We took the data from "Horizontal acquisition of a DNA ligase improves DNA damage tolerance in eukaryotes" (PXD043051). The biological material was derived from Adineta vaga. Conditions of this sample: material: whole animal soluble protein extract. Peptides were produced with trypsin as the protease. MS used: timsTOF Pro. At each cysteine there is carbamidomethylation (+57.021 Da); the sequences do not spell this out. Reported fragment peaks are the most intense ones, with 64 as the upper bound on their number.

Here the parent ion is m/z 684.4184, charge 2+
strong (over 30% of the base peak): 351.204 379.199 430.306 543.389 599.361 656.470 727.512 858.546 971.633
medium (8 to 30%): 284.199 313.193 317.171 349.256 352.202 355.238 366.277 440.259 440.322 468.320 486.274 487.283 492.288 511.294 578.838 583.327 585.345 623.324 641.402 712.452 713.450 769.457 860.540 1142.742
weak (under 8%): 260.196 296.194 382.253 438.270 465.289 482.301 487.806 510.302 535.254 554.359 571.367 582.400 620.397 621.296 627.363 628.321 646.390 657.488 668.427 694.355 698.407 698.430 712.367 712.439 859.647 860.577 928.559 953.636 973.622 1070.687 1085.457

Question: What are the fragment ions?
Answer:
260.20  y2
430.31  y4
543.39  y5
656.47  y6
727.51  y7
858.55  y8
971.63  y9
1070.69  y10
571.37  y11 2+
510.30  b5
712.37  b7
379.20  b4-H2O
492.29  b5-H2O
623.32  b6-H2O
694.36  b7-H2O
482.30  a5
284.20  AVL internal
583.33  PAVLMA internal

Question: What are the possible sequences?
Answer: EPAVLMAILGIIK
Confidence: very strong, 99%

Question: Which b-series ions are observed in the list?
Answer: b5 and b7.